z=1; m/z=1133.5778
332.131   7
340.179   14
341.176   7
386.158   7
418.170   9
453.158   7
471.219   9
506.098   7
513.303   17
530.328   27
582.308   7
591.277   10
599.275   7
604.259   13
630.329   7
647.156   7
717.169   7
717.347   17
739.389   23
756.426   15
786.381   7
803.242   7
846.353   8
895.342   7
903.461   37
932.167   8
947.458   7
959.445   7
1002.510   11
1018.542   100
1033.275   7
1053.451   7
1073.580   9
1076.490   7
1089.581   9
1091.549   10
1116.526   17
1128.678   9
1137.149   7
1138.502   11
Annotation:
ion	m/z
y4	530.328
y6	756.426
y8	1018.542
b5	604.259
b6	717.347
b8	959.445
y4-NH3	513.303
y6-NH3	739.389
p-NH3	1116.526
int(PEIIE)	582.308
Assignment: DVYPEIIER
Confidence: 0.99
Other candidates: nothing close
Formula: C51H80N12O17
Theoretical neutral mass: 1132.5764 Da
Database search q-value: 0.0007
Precursor neutral mass: 1132.571 Da

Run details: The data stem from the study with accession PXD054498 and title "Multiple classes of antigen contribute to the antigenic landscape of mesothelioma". Organism: Homo sapiens. Conditions of this sample: material: pleural effusion cells; clinical group: epithelioid malignant pleural mesothelioma; extract: HLA class I peptides (W6/32 immunoprecipitation). The workflow contained no protease digestion step. Instrument for these spectra: Bruker Daltonics timsTOF series.